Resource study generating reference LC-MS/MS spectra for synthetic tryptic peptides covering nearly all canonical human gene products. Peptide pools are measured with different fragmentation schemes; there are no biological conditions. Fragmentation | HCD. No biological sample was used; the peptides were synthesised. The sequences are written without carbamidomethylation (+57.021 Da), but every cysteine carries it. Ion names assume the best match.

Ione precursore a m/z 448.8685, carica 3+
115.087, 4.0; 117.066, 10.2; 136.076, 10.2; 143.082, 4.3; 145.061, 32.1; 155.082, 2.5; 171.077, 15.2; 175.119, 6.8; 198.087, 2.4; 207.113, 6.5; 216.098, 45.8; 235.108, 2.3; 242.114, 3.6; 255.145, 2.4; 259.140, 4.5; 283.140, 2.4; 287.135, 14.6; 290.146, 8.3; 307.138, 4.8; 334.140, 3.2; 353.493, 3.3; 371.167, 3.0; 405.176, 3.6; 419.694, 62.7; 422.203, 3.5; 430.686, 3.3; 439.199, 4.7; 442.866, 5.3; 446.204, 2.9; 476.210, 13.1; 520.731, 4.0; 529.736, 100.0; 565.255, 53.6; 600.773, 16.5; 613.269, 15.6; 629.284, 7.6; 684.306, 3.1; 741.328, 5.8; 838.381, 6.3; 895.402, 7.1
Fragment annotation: 115.09: int AA-CO, 117.07: a2, 136.08: Y immonium, 143.08: int AA, 145.06: b2, 155.08: int GP, 175.12: y1, 198.09: b3-H2O, 207.11: int AY-CO, 216.10: b3, 235.11: int AY, 259.14: a4, 283.14: int GPGA, 287.14: b4, 290.15: y2, 307.14: y5²⁺, 334.14: y6-NH3²⁺, 371.17: y7²⁺, 419.69: y8²⁺, 439.20: y9-H2O²⁺, 442.87: p-H2O³⁺, 476.21: y4, 520.73: y10-H2O²⁺, 529.74: y10²⁺, 565.26: y11²⁺, 600.77: y12²⁺, 613.27: y5, 629.28: y13²⁺, 684.31: y6, 741.33: y7, 838.38: y8, 895.40: y9
Sequence: SGAAYGPGAHGEDR
Probability: 99%
Mods: none; Theoretical neutral mass: 1343.5854 Da; Precursor mass error: -1.3 ppm; Backbone bonds with an ion: 12 of 13; Neutral mass: 1343.584 Da; Stretches of unproven order: G11-E12